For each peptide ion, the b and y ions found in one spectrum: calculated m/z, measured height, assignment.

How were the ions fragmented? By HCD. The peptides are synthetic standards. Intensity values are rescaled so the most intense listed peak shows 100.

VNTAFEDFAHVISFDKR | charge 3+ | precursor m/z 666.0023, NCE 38
{175.12, 41} y1+ / {214.12, 27} b2+ / {303.21, 100} y2+ / {418.24, 3} y3+ / {501.28, 9} y8++ / {536.80, 2} y9++ / {610.33, 3} y10++ / {652.34, 20} y5+ / {765.43, 39} y6+ / {805.90, 9} y13++ /
{841.42, 3} y14++ / {864.49, 34} y7+ / {1001.55, 25} y8+ / {1072.59, 13} y9+

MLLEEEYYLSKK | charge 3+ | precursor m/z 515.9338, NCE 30
{147.11, 11} y1+ / {238.17, 1} y4++ / {245.13, 37} b2+ / {275.21, 7} y2+ / {319.70, 3} y5++ / {358.22, 3} b3+ / {362.24, 29} y3+ / {401.23, 4} y6++ / {475.32, 31} y4+ / {487.26, 3} b4+ /
{530.27, 10} y8++ / {594.79, 29} y9++ / {616.30, 3} b5+ / {638.39, 40} y5+ / {651.33, 100} y10++ / {707.88, 45} y11++ / {745.34, 5} b6+ / {801.45, 26} y6+ / {908.41, 1} b7+ / {930.49, 21} y7+ /
{1059.54, 47} y8+ / {1188.58, 29} y9+ / {1301.66, 3} y10+

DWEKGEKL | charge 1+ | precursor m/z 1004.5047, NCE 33
{260.20, 27} y2+ / {302.11, 100} b2+ / {389.24, 6} y3+ / {431.16, 39} b3+ / {446.26, 29} y4+ / {559.25, 8} b4+ / {574.36, 56} y5+ / {616.27, 22} b5+ / {703.40, 14} y6+ / {745.32, 26} b6+ /
{873.41, 7} b7+

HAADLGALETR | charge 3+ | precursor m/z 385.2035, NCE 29
{175.12, 43} y1+ / {209.10, 27} b2+ / {259.65, 17} y4++ / {276.17, 69} y2+ / {280.14, 2} b3+ / {283.14, 3} b6++ / {395.17, 81} b4+ / {405.21, 100} y3+ / {508.25, 14} b5+ / {518.29, 88} y4+ /
{565.27, 60} b6+ / {589.33, 26} y5+ / {636.31, 33} b7+ / {646.35, 26} y6+

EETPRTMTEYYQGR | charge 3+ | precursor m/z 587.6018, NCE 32
{175.12, 11} y1+ / {232.14, 21} y2+ / {259.09, 12} b2+ / {262.13, 6} y4++ / {343.67, 6} y5++ / {360.14, 2} b3+ / {360.20, 51} y3+ / {523.26, 100} y4+ / {652.81, 8} y10++ / {686.33, 91} y5+ /
{701.33, 90} y11++ / {714.34, 2} b6+ / {751.86, 63} y12++ / {815.37, 32} y6+ / {816.38, 22} y13++ / {845.38, 4} b7+ / {916.42, 20} y7+ / {946.43, 4} b8+ / {1047.46, 4} y8+ / {1075.47, 10} b9+ /
{1148.50, 3} y9+ / {1238.54, 1} b10+

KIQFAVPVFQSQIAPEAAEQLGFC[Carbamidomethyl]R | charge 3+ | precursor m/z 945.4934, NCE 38
{175.12, 22} y1+ / {242.19, 3} b2+ / {335.15, 14} y2+ / {370.24, 10} b3+ / {392.74, 8} b7++ / {482.22, 10} y3+ / {515.81, 1} b9++ / {517.31, 4} b4+ / {539.24, 38} y4+ / {588.35, 18} b5+ /
{623.35, 2} b11++ / {639.30, 3} y11++ / {652.32, 22} y5+ / {687.42, 73} b6+ / {780.38, 30} y6+ / {784.47, 8} b7+ / {883.54, 44} b8+ / {909.42, 18} y7+ / {980.46, 22} y8+ / {1030.61, 13} b9+ /
{1051.50, 35} y9+ / {1158.67, 2} b10+ / {1180.54, 12} y10+ / {1245.70, 1} b11+ / {1277.59, 100} y11+ / {1348.63, 37} y12+ / {1373.76, 1} b12+ / {1461.72, 11} y13+ / {1589.77, 1} y14+ / {1676.81, 2} y15+

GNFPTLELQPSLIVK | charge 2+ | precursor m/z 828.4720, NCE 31
{147.11, 11} y1+ / {172.07, 56} b2+ / {246.18, 16} y2+ / {319.14, 18} b3+ / {359.27, 12} y3+ / {416.19, 2} b4+ / {472.35, 5} y4+ / {517.24, 2} b5+ / {559.38, 3} y5+ / {620.88, 1} y11++ /
{630.32, 4} b6+ / {656.43, 100} y6+ / {669.41, 47} y12++ / {742.94, 15} y13++ / {759.37, 3} b7+ / {784.49, 19} y7+ / {872.45, 3} b8+ / {897.58, 37} y8+ / {1000.51, 2} b9+ / {1026.62, 44} y9+ /
{1139.70, 24} y10+ / {1240.75, 20} y11+ / {1337.80, 41} y12+ / {1484.87, 1} y13+

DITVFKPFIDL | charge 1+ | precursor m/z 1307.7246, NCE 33
{132.10, 1} y1+ / {229.12, 32} b2+ / {247.13, 2} y2+ / {330.17, 100} b3+ / {360.21, 5} y3+ / {429.23, 56} b4+ / {507.28, 2} y4+ / {576.30, 17} b5+ / {604.33, 42} y5+ / {704.40, 3} b6+ /
{732.43, 34} y6+ / {801.45, 10} b7+ / {879.50, 9} y7+ / {948.52, 4} b8+ / {978.57, 1} y8+ / {1061.60, 5} b9+ / {1079.61, 1} y9+ / {1176.63, 3} b10+ / {1192.70, 1} y10+

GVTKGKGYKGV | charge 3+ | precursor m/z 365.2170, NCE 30
{118.09, 19} y1+ / {157.10, 20} b2+ / {175.11, 17} y2+ / {258.14, 4} b3+ / {303.20, 25} y3+ / {326.19, 2} y6++ / {354.71, 7} y7++ / {418.75, 40} y8++ / {443.26, 3} b5+ / {460.27, 13} b9++ /
{466.27, 7} y4+ / {469.28, 100} y9++ / {488.78, 4} b10++ / {523.29, 22} y5+ / {651.38, 8} y6+ / {708.40, 65} y7+ / {836.50, 3} y8+